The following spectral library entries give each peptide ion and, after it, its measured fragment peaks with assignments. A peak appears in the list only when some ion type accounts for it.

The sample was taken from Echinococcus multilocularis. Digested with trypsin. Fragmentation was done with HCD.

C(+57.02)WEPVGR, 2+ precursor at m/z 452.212
1. 70.066 ... 107 "imm. P"
2. 72.082 ... 118 "imm. V"
3. 84.045 ... 44 "imm. E-H2O"
4. 102.055 ... 73 "imm. E"
5. 112.087 ... 40 "imm. R-NH3"
6. 133.043 ... 177 "a1"
7. 159.091 ... 44 "imm. W"
8. 169.134 ... 65 "int. PV-CO"
9. 175.119 ... 141 "y1"
10. 197.129 ... 51 "int. PV"
11. 214.634 ... 67 "y4++"
12. 215.114 ... 42 "y2-NH3"
13. 232.141 ... 118 "y2"
14. 319.122 ... 685 "a2"
15. 329.107 ... 63 "b2-H2O"
16. 331.210 ... 49 "y3"
17. 347.115 ... 164 "b2"
18. 410.251 ... 44 "y4-H2O"
19. 411.241 ... 67 "y4-NH3"
20. 428.261 ... 999 "y4"
21. 443.201 ... 32 "parent-H2O++"
22. 458.148 ... 37 "b3-H2O"
23. 476.158 ... 50 "b3"
24. 539.294 ... 177 "y5-H2O"
25. 557.303 ... 425 "y5"
26. 743.385 ... 79 "y6"
Confidence: near certain

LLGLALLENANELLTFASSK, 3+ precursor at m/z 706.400
1. 147.113 ... 250 "y1"
2. 157.133 ... 125 "int. LA-CO"
3. 159.076 ... 115 "int. AS"
4. 171.112 ... 142 "int. LG"
5. 185.128 ... 178 "int. LA"
6. 186.087 ... 116 "int. NA"
7. 187.143 ... 196 "int. LT-CO"
8. 197.128 ... 107 "int. LT-H2O"
9. 199.180 ... 999 "a2"
10. 215.139 ... 253 "int. LT"
11. 221.129 ... 238 "int. TF-CO"
12. 226.082 ... 188 "int. EN-H2O"
13. 227.175 ... 498 "b2"
14. 234.145 ... 251 "y2"
15. 242.149 ... 284 "int. GLA"
16. 243.134 ... 142 "int. LE"
17. 244.093 ... 260 "int. EN"
18. 249.123 ... 231 "int. TF"
19. 284.196 ... 458 "b3"
20. 298.211 ... 112 "int. LAL"
21. 321.176 ... 553 "y3"
22. 355.234 ... 422 "int. LGLA"
23. 357.176 ... 138 "int. LEN"
24. 392.214 ... 427 "y4"
25. 440.321 ... 218 "a5"
26. 468.318 ... 438 "b5"
27. 539.284 ... 430 "y5"
28. 553.406 ... 133 "a6"
29. 581.403 ... 275 "b6"
30. 640.328 ... 968 "y6"
31. 694.482 ... 104 "b7"
32. 753.413 ... 906 "y7"
33. 866.499 ... 377 "y8"
34. 995.528 ... 153 "y9"
35. 1109.570 ... 152 "y10"
Confidence: near certain

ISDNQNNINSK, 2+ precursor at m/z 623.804
1. 86.097 ... 999 "imm. L/I"
2. 87.056 ... 54 "imm. N"
3. 88.040 ... 51 "imm. D"
4. 101.071 ... 34 "imm. Q"
5. 129.102 ... 144 "y1-H2O"
6. 130.086 ... 56 "y1-NH3"
7. 147.113 ... 120 "y1"
8. 173.129 ... 254 "a2"
9. 175.071 ... 27 "int. SD-CO"
10. 183.113 ... 33 "b2-H2O"
11. 201.123 ... 169 "b2"
12. 202.082 ... 26 "int. NS"
13. 203.066 ... 56 "int. SD"
14. 216.134 ... 43 "y2-H2O"
15. 229.093 ... 45 "int. NN"
16. 230.076 ... 35 "int. DN"
17. 234.145 ... 203 "y2"
18. 243.108 ... 48 "int. NQ"
19. 298.141 ... 39 "b3-H2O"
20. 316.150 ... 29 "b3"
21. 317.109 ... 52 "int. SDN"
22. 331.162 ... 100 "y3-NH3"
23. 342.178 ... 34 "int. NNI"
24. 348.188 ... 313 "y3"
25. 430.193 ... 31 "b4"
26. 445.168 ... 36 "int. SDNQ"
27. 461.272 ... 119 "y4"
28. 541.221 ... 35 "b5-NH3"
29. 575.315 ... 120 "y5"
30. 672.327 ... 45 "y6-NH3"
31. 689.357 ... 195 "y6"
32. 769.310 ... 37 "b7-NH3"
33. 786.337 ... 27 "b7"
34. 800.387 ... 101 "y7-NH3"
35. 817.419 ... 64 "y7"
36. 914.426 ... 51 "y8-NH3"
37. 931.462 ... 97 "y8"
38. 1029.452 ... 51 "y9-NH3"
39. 1046.483 ... 133 "y9"
40. 1115.514 ... 26 "y10-H2O"
41. 1116.493 ... 82 "y10-NH3"
42. 1133.519 ... 208 "y10"
Confidence: near certain